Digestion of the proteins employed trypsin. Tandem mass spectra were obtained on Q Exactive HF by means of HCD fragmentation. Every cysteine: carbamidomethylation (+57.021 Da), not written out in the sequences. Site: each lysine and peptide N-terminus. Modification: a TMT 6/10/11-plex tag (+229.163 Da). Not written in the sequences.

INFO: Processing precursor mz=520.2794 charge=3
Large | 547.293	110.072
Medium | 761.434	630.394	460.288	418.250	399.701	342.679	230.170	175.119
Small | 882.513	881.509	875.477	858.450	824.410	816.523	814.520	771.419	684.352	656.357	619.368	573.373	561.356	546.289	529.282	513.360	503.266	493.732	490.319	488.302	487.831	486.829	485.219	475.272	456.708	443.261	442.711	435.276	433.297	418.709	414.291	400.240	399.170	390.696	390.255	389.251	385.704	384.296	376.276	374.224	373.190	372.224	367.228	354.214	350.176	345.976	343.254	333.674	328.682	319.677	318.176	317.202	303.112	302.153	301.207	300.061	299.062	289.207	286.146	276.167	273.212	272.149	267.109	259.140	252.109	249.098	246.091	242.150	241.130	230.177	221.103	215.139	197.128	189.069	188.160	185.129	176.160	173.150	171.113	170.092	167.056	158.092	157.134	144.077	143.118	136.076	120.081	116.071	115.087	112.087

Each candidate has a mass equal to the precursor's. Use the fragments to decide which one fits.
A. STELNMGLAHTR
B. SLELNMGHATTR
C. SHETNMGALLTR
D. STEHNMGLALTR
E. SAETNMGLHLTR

Choice D, STEHNMGLALTR. The counts of b and y ions that match are 5 for A, 3 for B, 12 for C, 15 for D and 4 for E.

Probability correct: 0.99
Interpreted peaks:
ion	m/z
y1	175.12
y2	276.17
y3	389.25
y4	460.29
y5	573.37
y6	630.39
y7	761.43
y8	875.48
b1	317.20
b2	418.25
b3	547.29
b4	684.35
b4 2+	342.68
b5 2+	399.70
b7 2+	493.73
y1-NH3	158.09
y2-NH3	259.14
y3-NH3	372.22
y4-NH3	443.26
y8-NH3	858.45
b2-H2O	400.24
b3-H2O	529.28
b4-H2O 2+	333.67
b5-H2O 2+	390.70
b6-NH3 2+	456.71
b7-NH3 2+	485.22
a1	289.21
a2	390.26
a4	656.36
GL-CO internal	143.12
LA-CO internal	157.13
GL internal	171.11
LA internal	185.13
MG internal	189.07
LT-H2O internal	197.13
LT internal	215.14
GLA internal	242.15
NM internal	246.09
EH-H2O internal	249.10
HN internal	252.11
EH internal	267.11
MGL internal	302.15
NMG internal	303.11
MGLA internal	373.19
immonium H	110.07
immonium R-NH3	112.09
cleaved tag	230.17